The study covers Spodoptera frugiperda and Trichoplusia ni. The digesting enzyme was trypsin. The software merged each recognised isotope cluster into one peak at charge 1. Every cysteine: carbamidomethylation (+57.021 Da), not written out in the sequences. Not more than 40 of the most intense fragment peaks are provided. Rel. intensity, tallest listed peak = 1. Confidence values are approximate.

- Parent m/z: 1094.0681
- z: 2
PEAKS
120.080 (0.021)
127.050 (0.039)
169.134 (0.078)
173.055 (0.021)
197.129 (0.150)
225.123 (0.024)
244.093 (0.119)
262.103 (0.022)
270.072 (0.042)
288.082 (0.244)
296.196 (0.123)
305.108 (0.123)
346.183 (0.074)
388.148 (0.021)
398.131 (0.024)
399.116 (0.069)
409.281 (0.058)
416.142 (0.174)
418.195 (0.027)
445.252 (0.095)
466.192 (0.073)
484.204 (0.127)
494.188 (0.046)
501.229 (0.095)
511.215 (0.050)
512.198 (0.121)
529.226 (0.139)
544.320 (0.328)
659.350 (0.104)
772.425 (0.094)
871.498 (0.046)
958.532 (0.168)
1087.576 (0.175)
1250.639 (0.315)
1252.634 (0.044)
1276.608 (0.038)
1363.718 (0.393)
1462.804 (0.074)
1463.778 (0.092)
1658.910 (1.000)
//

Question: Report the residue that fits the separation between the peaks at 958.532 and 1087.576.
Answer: The separation is 129.044, consistent with glutamate (E) at residue mass 129.043.

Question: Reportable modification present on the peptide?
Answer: Yes, the peptide is modified: deamidation on N1.

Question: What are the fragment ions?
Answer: 346.183 is y3 | 445.252 is y4 | 544.320 is y5 | 659.350 is y6 | 772.425 is y7 | 871.498 is y8 | 958.532 is y9 | 1087.576 is y10 | 1250.639 is y11 | 1363.718 is y12 | 1658.910 is y15 | 173.055 is b2 | 288.082 is b3 | 416.142 is b4 | 529.226 is b5 | 270.072 is b3-H2O | 398.131 is b4-H2O | 399.116 is b4-NH3 | 511.215 is b5-H2O | 512.198 is b5-NH3 | 388.148 is a4 | 501.229 is a5 | 169.134 is int PV-CO | 197.129 is int PV | 244.093 is int DQ | 296.196 is int PVV | 409.281 is int LPVV

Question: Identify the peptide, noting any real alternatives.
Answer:
* N(deam)GDQLPVVLYESVIDVVNGR, fairly confident, 90%

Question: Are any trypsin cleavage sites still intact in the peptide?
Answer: None present.

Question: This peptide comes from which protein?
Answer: COP9 signalosome complex subunit 6 (LOC118262675, A0A2H1WXD9, Spodoptera frugiperda), residues 174 to 193.

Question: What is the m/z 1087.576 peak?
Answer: mz=1087.576; ion=y10; description=the last 10 residues (ESVIDVVNGR), charge 1+

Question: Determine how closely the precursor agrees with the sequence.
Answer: That is an error of -0.1 ppm, since the calculated m/z is 1094.0682.